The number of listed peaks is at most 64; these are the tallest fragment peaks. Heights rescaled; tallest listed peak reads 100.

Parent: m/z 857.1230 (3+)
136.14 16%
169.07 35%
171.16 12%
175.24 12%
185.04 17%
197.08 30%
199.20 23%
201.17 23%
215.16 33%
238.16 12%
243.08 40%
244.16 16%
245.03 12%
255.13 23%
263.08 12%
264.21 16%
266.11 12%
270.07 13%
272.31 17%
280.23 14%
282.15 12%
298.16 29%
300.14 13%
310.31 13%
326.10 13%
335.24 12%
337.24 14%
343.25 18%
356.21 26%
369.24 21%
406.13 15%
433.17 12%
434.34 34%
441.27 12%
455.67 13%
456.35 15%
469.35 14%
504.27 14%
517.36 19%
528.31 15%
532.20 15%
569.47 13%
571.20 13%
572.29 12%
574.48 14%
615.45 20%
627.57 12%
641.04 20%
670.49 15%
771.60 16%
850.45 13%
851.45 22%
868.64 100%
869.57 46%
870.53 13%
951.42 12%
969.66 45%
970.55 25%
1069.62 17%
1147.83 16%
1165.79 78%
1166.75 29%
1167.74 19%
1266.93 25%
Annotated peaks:
m/z 175.24: y1 +R
m/z 272.31: y2 +P
m/z 343.25: y3 +A
m/z 456.35: y4 +I
m/z 569.47: y5 +L
m/z 670.49: y6 +T
m/z 771.60: y7 +T
m/z 868.64: y8 +P
m/z 969.66: y9 +T
m/z 1165.79: y11 +PV
m/z 1266.93: y12 +T
m/z 243.08: b2 +EL
m/z 356.21: b3 +I
m/z 469.35: b4 +L
m/z 215.16: a2
m/z 615.45: a6
m/z 970.55: y9 isotope
m/z 1166.75: y11 isotope
Likeliest peptide: ELILSSEPS[Phospho]PAVTPVTPTTLIAPR
Posterior probability: 0.50
Other candidates: ELILS[Phospho]SEPSPAVTPVTPTTLIAPR, 0.20; ELILSS[Phospho]EPSPAVTPVTPTTLIAPR, 0.15; ELILSSEPSPAVT[Phospho]PVTPTTLIAPR, 0.10
The doubt is over which residue is modified.
Protein: Sorting nexin-2 (Snx2, Q9CWK8)
Protein positions: 89-112
Species: Mus musculus
Neutral mass: 2568.347 Da

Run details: This sample is of Mus musculus origin. Analysis was carried out on Orbitrap Fusion Lumos. Low-resolution MS/MS; allow 0.5 m/z on fragment masses.